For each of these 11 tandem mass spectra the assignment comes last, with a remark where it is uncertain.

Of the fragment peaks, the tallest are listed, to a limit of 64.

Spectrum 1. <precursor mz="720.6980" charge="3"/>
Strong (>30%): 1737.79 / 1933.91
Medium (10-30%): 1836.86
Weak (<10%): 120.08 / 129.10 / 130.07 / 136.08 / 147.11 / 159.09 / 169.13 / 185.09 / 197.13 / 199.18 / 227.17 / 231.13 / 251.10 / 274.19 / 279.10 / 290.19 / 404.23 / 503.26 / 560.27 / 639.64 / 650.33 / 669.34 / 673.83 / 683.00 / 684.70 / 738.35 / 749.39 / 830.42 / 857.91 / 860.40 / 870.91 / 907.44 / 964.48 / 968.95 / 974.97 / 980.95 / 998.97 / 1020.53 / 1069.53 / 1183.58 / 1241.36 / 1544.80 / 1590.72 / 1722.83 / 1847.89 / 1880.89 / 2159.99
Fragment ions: imm. F 120.08, y_1-H2O 129.10, y_1 147.11, int. PV-CO 169.13, int. PV 197.13, a_2 199.18, b_2 227.17, y_12²⁺ 673.83, y_18³⁺ 683.00, y_13²⁺ 738.35, y_15-H2O²⁺ 860.40, y_14 1590.72, y_15 1737.79, y_16 1836.86, y_17 1933.91
Possible sequences:
- ILPVFDEPPNPTNVEESLK, carrying a sodium ion in place of a proton (+21.982 Da) at an undetermined site, probability 40%

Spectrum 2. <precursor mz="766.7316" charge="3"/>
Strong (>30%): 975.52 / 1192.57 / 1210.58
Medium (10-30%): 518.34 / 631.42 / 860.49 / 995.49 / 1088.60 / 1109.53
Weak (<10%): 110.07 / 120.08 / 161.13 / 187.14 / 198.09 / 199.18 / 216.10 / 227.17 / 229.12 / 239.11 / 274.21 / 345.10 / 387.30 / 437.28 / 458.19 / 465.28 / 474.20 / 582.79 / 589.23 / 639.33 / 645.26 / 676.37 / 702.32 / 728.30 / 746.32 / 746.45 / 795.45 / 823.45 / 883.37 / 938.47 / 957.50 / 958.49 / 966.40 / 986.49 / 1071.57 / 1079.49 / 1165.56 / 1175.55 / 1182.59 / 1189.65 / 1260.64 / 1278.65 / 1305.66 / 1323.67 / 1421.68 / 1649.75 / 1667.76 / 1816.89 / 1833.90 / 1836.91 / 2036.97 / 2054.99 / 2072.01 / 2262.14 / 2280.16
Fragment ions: no assignments
Possible sequences: no confident match

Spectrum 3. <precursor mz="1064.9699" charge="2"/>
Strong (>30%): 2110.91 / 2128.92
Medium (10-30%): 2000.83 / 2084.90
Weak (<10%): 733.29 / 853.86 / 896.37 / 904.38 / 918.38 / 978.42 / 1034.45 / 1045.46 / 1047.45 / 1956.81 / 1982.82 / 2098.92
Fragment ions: y_8 1045.46, y_16 1956.81, b_17 1982.82, parent 2128.92
Possible sequences:
- ATSNVFAMFDQSQIQEFK with a calcium ion in place of two protons (+37.947 Da) (unlocalised), probability 40%

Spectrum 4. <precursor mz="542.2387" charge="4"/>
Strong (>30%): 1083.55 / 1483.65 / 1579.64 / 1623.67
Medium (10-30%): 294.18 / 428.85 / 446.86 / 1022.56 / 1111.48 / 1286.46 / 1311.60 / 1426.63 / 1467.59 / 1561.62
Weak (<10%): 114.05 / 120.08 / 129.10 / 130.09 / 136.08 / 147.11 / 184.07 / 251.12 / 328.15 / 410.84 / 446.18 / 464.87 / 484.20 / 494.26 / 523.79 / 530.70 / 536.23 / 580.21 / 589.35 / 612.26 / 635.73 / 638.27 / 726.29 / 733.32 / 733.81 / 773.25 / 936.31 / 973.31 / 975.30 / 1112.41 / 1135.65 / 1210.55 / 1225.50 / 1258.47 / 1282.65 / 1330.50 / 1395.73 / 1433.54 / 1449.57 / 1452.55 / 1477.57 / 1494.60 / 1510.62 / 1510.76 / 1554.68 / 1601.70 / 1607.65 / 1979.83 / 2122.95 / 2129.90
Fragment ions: b_4 484.20, b_5 612.26, y_10 1111.48, y_11 1210.55, y_12 1311.60, y_13 1426.63, y_14 1483.65, y_15 1554.68, y_18 1979.83
Possible sequences:
- SVHC[Carbamidomethyl]QAGDTVGEGDLLVELE + a calcium ion in place of two protons (+37.947 Da) (site open), probability 40%

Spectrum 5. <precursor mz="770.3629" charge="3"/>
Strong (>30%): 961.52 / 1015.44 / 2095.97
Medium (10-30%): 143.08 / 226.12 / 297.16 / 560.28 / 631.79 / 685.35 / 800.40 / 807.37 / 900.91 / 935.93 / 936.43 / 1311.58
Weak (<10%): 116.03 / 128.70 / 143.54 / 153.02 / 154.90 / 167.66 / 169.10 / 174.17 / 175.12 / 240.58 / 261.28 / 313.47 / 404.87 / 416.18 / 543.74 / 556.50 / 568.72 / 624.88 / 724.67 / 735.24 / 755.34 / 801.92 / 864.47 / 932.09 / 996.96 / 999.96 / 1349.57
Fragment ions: b_2 143.08, y_1 175.12, int. AGP 226.12, int. APQ 297.16, y_15²⁺ 807.37, y_8 864.47, y_17²⁺ 935.93, y_17²⁺ 13C 936.43, y_9 961.52, y_18²⁺ 999.96, y_19 2095.97
Possible sequences:
- AAAPQAWAGPM[Oxidation]EEPPQAQAPPR + a sodium ion in place of a proton (+21.982 Da) (site open), probability 40%

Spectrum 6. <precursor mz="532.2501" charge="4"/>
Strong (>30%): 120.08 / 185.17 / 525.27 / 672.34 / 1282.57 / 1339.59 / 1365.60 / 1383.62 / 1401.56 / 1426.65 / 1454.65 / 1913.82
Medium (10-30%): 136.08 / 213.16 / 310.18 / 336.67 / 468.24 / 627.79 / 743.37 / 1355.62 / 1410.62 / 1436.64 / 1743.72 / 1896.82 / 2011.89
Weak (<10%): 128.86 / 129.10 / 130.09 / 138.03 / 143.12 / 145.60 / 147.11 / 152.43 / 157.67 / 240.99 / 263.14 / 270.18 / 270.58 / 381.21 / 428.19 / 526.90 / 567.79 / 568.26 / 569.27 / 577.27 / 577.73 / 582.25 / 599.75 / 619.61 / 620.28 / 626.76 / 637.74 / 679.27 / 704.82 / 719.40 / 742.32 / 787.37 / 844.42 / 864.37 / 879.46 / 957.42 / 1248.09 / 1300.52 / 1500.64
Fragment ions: imm. F 120.08, y_1-H2O 129.10, y_1-NH3 130.09, imm. Y 136.08, y_1 147.11, a_2 185.17, b_2 213.16, y_5²⁺ 263.14, b_3 270.18, y_2 310.18, y_6²⁺ 336.67, y_3 381.21, y_4 468.24, y_5 525.27, y_6 672.34, y_7 743.37, y_8 844.42, y_18²⁺ 957.42, b_12 1282.57, y_12 1300.52, a_13 1355.62, b_13-H2O 1365.60, b_13 1383.62, y_13 1401.56, a_14 1426.65, b_14-H2O 1436.64, b_14 1454.65, y_14 1500.64, y_16 1743.72, y_18 1913.82
Possible sequences:
- IVGLDQVTGMTETAFGSAYK + a calcium ion in place of two protons (+37.947 Da) (site open), probability 90%

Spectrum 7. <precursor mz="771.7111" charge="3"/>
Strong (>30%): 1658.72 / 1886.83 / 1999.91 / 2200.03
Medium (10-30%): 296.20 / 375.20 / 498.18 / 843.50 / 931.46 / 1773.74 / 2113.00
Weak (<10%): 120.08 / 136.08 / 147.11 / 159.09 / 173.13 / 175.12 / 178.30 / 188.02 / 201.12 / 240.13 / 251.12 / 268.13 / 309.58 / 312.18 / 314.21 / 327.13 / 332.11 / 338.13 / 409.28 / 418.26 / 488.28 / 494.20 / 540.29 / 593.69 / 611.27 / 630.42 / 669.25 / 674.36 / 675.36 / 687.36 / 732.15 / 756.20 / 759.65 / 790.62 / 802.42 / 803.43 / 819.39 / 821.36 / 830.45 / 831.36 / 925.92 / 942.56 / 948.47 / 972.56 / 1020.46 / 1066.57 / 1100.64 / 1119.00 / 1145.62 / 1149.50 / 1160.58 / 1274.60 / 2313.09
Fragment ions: imm. F 120.08, a_2 173.13, y_1 175.12, b_2 201.12, b_3-H2O 296.20, y_2 312.18, b_3 314.21, int. VE[Cation:Na]S 338.13, b_4-H2O 409.28, y_4 540.29, y_5 687.36, y_14-NH3²⁺ 821.36, y_8 1020.46, y_14 1658.72, y_15 1773.74, y_16 1886.83, y_17 1999.91, y_18 2113.00, y_19 2200.03
Possible sequences:
- ISLLLDPGSFVESDMFVEHR with a sodium ion in place of a proton (+21.982 Da) (unlocalised), probability 90%

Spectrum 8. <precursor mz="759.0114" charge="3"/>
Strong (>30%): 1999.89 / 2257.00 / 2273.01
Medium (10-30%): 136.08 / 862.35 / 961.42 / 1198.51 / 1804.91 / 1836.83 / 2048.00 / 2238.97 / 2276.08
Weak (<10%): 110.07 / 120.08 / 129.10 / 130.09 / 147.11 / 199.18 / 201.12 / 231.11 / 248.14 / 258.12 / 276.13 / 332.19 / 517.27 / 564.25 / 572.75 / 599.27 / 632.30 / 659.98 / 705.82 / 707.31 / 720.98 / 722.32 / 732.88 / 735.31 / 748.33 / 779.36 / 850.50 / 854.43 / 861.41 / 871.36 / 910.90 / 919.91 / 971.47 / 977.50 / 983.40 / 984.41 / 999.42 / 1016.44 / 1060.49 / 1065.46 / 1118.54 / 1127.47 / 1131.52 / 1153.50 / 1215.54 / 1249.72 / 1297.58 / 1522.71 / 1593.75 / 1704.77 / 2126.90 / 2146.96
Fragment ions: no assignments
Possible sequences: unknown

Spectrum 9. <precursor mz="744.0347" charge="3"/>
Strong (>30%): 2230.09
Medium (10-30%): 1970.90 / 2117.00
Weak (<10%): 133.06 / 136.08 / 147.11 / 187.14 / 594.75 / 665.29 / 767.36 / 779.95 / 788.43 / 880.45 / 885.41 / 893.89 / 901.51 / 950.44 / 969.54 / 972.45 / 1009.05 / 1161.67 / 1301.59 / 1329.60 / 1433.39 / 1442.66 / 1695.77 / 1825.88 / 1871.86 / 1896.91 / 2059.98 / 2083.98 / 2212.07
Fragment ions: imm. Y 136.08, y_1 147.11, y_7 788.43, y_8 901.51, y_10 1161.67, b_13 1442.66, y_16 1825.88, y_17 1896.91, b_18 1970.90, y_18 2059.98, b_19 2083.98, y_19 2117.00, parent 2230.09
Possible sequences:
- LGYAGNTEPQFIIPSC[Carbamidomethyl]IAIK with a calcium ion in place of two protons (+37.947 Da) (unlocalised), probability 40%

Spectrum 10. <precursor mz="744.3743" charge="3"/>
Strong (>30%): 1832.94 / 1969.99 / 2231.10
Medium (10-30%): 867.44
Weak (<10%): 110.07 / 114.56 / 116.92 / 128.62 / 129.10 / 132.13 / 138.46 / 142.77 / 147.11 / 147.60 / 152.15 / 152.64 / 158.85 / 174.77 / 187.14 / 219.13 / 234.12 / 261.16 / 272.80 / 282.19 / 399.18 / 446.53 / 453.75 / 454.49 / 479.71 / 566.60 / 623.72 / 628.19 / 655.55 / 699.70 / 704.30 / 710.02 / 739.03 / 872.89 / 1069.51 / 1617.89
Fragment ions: imm. H 110.07, y_1-H2O 129.10, y_1 147.11, a_2 234.12, y_2 261.16, b_3 399.18, y_15²⁺ 867.44, b_15²⁺ 872.89, y_10 1069.51, y_16 1832.94, y_17 1969.99, parent 2231.10
Possible sequences:
- NFHVFYQLLSGASEELLNK + a sodium ion in place of a proton (+21.982 Da) (site open), probability 40%

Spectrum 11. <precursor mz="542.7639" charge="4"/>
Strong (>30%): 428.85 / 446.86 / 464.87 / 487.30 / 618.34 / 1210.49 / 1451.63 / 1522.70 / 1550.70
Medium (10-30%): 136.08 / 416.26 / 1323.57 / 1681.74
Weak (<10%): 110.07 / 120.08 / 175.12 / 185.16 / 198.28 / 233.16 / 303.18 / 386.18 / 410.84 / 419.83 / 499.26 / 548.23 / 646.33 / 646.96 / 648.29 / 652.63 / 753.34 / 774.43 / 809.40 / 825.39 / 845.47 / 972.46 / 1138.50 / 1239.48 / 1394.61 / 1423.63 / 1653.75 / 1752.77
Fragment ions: y_1 175.12, a_2 185.16, y_2 303.18, y_3 416.26, y_4 487.30, y_5 618.34, y_7 774.43, y_8 845.47, b_11 1210.49, b_12 1323.57, b_13 1394.61, a_14 1423.63, b_14 1451.63, a_15 1522.70, b_15 1550.70, a_16 1653.75, b_16 1681.74, b_17 1752.77
Possible sequences:
- VIESTQDLGNDLAGVMALQR plus a calcium ion in place of two protons (+37.947 Da), site not determined, probability 40%

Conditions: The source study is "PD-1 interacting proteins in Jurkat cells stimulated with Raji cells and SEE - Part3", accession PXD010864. organism=Homo sapiens. Affinity purification-mass spectrometry of Twin-Strep-tagged PD-1 expressed in Jurkat T cells to define the PD-1 interactome after contact with Raji B cells, with or without PD-L1 and the superantigen SEE. Cells were lysed before or 2 and 5 min after contact, with untagged PD-1 Jurkat cells as specificity controls, in three biological replicates. The runs here are peak lists from data-dependent runs used for spectral library building. For digestion, trypsin was used. The spectra were recorded on Orbitrap Fusion Lumos. Charge deconvolution was applied to those fragments whose charge was readable.